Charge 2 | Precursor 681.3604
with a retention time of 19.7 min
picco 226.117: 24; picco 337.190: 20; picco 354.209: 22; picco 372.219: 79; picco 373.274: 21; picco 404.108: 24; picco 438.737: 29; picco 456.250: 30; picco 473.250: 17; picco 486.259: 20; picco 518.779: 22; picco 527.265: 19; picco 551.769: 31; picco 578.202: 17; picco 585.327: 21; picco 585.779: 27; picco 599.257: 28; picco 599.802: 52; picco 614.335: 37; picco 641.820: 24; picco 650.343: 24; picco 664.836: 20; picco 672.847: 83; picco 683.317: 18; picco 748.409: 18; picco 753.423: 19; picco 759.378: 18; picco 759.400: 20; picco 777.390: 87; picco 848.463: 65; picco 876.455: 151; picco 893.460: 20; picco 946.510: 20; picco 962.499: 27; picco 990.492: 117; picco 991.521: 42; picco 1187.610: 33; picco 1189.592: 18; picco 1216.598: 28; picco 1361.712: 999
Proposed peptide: RGIESAYVNPQK [good, 90%]
Elemental formula: C59H96N18O19
Precursor mass error: -2.7 ppm
Explained intensity: 79%
Bond coverage: 5 of 11
Protein match: Sushi domain-containing protein (A0A8C1JI75)
Residues whose order the peaks leave open: R1-E4, S5-A6, P10-K12
Peaks accounted for:
picco 226.117: 24 ?; picco 337.190: 20 ?; picco 354.209: 22 y3-H2O; picco 372.219: 79 y3; picco 373.274: 21 ?; picco 404.108: 24 ?; picco 438.737: 29 b8^2; picco 456.250: 30 b4; picco 473.250: 17 ?; picco 486.259: 20 y4; picco 518.779: 22 ?; picco 527.265: 19 ?; picco 551.769: 31 ?; picco 578.202: 17 ?; picco 585.327: 21 y5; picco 585.779: 27 ?; picco 599.257: 28 ?; picco 599.802: 52 b11-NH3^2; picco 614.335: 37 b6; picco 641.820: 24 ?; picco 650.343: 24 ?; picco 664.836: 20 ?; picco 672.847: 83 prec-NH3^2; picco 683.317: 18 ?; picco 748.409: 18 y6; picco 753.423: 19 ?; picco 759.378: 18 b7-H2O; picco 759.400: 20 ?; picco 777.390: 87 b7; picco 848.463: 65 a8; picco 876.455: 151 b8; picco 893.460: 20 ?; picco 946.510: 20 ?; picco 962.499: 27 a9; picco 990.492: 117 b9; picco 991.521: 42 ?; picco 1187.610: 33 y11-H2O; picco 1189.592: 18 ?; picco 1216.598: 28 ?; picco 1361.712: 999 prec

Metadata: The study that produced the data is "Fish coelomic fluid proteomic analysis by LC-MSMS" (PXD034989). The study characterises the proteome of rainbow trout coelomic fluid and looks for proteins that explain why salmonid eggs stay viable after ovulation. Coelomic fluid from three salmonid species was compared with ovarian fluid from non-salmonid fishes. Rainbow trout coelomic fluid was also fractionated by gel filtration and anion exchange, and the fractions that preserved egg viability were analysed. Protease used: trypsin. Spectrometer: timsTOF Pro.